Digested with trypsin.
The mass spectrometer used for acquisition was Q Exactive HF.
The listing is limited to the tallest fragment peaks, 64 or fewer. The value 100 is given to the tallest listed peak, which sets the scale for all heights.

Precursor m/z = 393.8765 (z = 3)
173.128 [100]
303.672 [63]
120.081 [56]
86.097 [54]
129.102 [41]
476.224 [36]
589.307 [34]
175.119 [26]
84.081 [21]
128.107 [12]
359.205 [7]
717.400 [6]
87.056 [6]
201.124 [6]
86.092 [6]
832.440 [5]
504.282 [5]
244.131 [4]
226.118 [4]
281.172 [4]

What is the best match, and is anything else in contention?
SIFDKLWDR (secure, 99%)

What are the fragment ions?
175.119 y1, 476.224 y3, 589.307 y4, 717.400 y5, 359.205 y5(2+), 201.124 b2, 173.128 a2, 504.282 int. IFDK, 84.081 K-17 immonium, 86.097 L/I immonium, 120.081 F immonium

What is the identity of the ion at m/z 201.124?
The ion b2 gives the peak at m/z 201.124; it corresponds to the first 2 residues (SI), charge 1+.

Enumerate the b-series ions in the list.
b2.